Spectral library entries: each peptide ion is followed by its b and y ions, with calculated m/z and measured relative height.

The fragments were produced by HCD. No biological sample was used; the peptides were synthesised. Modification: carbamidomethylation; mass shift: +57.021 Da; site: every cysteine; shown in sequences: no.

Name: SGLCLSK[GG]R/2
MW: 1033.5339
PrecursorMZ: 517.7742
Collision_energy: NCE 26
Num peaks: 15
145.06 3 b2
175.12 10 y1
258.14 22 b3
389.21 40 y5²⁺
417.26 11 y2
418.18 19 b4
445.75 33 y6²⁺
474.26 12 y7²⁺
504.29 76 y3
531.26 10 b5
617.37 73 y4
777.40 100 y5
860.43 3 b7
890.49 5 y6
947.51 1 y7

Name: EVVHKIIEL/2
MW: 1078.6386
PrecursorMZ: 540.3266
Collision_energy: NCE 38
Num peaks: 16
132.10 100 y1
229.12 94 b2
261.14 21 y2
328.19 6 b3
374.23 9 y3
376.74 30 y6²⁺
426.27 15 y7²⁺
465.25 55 b4
474.78 6 b8²⁺
593.34 67 b5
615.41 30 y5
706.42 61 b6
752.47 27 y6
819.51 15 b7
851.53 6 y7
948.55 3 b8

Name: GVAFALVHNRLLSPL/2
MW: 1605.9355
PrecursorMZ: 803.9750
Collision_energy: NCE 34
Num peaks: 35
132.10 1 y1
157.10 41 b2
228.13 65 b3
229.15 100 y2
316.19 21 y3
375.20 12 b4
446.24 24 b5
455.25 6 b9²⁺
475.28 11 y8²⁺
524.82 3 y9²⁺
533.30 35 b10²⁺
559.32 17 b6
581.36 3 y10²⁺
589.84 19 b11²⁺
616.88 5 y11²⁺
646.39 11 b12²⁺
658.39 4 b7
689.90 13 b13²⁺
690.41 12 y12²⁺
698.46 9 y6
725.93 4 y13²⁺
738.43 1 b14²⁺
795.45 11 b8
812.50 34 y7
909.49 3 b9
949.56 94 y8
1048.63 69 y9
1065.60 6 b10
1161.71 47 y10
1178.68 4 b11
1232.75 42 y11
1291.76 11 b12
1378.80 5 b13
1379.82 16 y12
1450.85 8 y13

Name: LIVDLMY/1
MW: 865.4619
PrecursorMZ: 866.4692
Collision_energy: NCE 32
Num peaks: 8
182.08 6 y1
227.18 80 b2
313.12 21 y2
326.24 9 b3
426.21 2 y3
441.27 100 b4
554.35 16 b5
685.40 2 b6

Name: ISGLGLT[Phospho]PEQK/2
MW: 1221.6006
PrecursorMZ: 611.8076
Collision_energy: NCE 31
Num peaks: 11
147.11 32 y1
201.12 38 b2
258.14 47 b3
275.17 19 y2
428.25 12 b5
501.27 100 y4
852.39 75 y7
965.47 20 y8
1022.49 44 y9
1076.50 7 b10
1109.52 38 y10

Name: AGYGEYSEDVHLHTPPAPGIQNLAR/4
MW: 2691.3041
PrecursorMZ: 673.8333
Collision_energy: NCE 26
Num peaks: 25
129.07 4 b2
175.12 11 y1
246.16 8 y2
292.13 7 b3
349.15 4 b4
357.72 4 y6²⁺
359.24 7 y3
434.75 100 y8²⁺
473.28 20 y4
478.19 5 b5
567.32 30 y11²⁺
601.34 42 y5
714.43 6 y6
739.05 6 y20³⁺
771.45 18 y7
780.34 5 b14²⁺
801.07 20 y22³⁺
855.42 12 y23³⁺
868.50 25 y8
877.39 5 b16²⁺
912.91 48 b17²⁺
989.95 24 b19²⁺
1036.59 4 y10
1046.49 7 b20²⁺
1559.68 7 b14

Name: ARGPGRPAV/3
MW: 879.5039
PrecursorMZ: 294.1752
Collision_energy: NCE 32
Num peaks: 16
118.09 31 y1
189.12 5 y2
228.15 27 b2
285.17 37 b3
286.18 14 y3
298.17 100 b6²⁺
298.68 26 y6²⁺
346.70 49 b7²⁺
382.22 33 b4
405.24 4 y8²⁺
439.24 26 b5
442.28 4 y4
499.30 42 y5
595.34 2 b6
596.35 2 y6
692.40 12 b7

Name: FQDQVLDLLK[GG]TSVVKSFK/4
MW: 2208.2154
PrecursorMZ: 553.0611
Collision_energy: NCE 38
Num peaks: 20
147.11 33 y1
276.13 49 b2
294.18 26 y2
381.21 49 y3
391.16 31 b3
509.31 49 y4
519.22 34 b4
569.33 62 y9²⁺
608.38 40 y5
618.29 31 b5
625.88 35 y10²⁺
682.42 18 y11²⁺
707.45 21 y6
739.93 22 y12²⁺
794.48 54 y7
796.47 17 y13²⁺
846.40 11 b7
895.52 100 y8
1137.66 37 y9
1250.75 9 y10

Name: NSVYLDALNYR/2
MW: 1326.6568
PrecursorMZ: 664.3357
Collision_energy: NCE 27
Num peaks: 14
175.12 2 y1
202.08 20 b2
301.15 37 b3
338.18 3 y2
452.23 8 y3
464.21 7 b4
514.26 2 y8²⁺
565.31 8 y4
577.30 1 b5
636.35 21 y5
751.37 46 y6
864.46 48 y7
1027.52 100 y8
1126.59 18 y9

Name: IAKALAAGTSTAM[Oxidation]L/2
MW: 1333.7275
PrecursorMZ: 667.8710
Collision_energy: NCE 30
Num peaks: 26
132.10 3 y1
185.13 12 b2
279.14 100 y2
313.22 15 b3
350.17 21 y3
384.26 33 b4
399.25 4 b9²⁺
451.22 7 y4
493.29 5 b11²⁺
497.34 25 b5
528.81 7 b12²⁺
538.25 9 y5
568.38 26 b6
602.32 6 b13²⁺
639.42 24 b7
696.32 11 y7
696.44 6 b8
767.36 12 y8
797.49 14 b9
838.40 12 y9
884.52 7 b10
985.57 9 b11
1056.60 23 b12
1150.61 4 y12
1203.64 3 b13
1221.65 4 y13

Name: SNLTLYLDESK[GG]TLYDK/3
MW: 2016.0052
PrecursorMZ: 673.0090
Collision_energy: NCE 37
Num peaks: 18
147.11 17 y1
202.08 100 b2
262.14 28 y2
315.17 11 b3
416.21 4 b4
425.20 26 y3
484.76 1 y7²⁺
538.29 19 y4
606.79 3 y9²⁺
639.33 33 y5
663.33 3 y10²⁺
692.36 1 b6
881.47 9 y6
968.50 17 y7
1097.55 10 y8
1212.57 29 y9
1325.66 15 y10
1488.72 8 y11